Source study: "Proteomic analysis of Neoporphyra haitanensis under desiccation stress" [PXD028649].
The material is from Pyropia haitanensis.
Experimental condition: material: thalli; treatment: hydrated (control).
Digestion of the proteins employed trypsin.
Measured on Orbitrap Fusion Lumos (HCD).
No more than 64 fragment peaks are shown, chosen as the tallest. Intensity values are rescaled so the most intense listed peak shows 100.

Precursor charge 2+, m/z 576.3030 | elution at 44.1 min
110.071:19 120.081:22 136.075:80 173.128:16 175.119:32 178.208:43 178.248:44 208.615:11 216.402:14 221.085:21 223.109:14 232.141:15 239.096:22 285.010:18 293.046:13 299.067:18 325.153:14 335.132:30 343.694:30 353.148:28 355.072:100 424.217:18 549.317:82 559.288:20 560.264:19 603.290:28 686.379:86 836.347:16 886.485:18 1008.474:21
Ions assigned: 175.119 y1 +R; 232.141 y2 +G; 549.317 y5 +GLF; 686.379 y6 +H; 343.694 y6 2+; 886.485 y8 +SL; 353.148 b4; 603.290 b6 +LH; 335.132 b4-H2O; 325.153 a4; 110.071 immonium H; 120.081 immonium F
Best candidate: [Gln->pyro-Glu]-QGPSLHGLFGR
How sure: high
Molecular formula: C52H78N16O14
Matched intensity: 44%
Backbone bonds with an ion: 6 of 10
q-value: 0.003
Stretches of unproven order: Q1-P3, G7-F9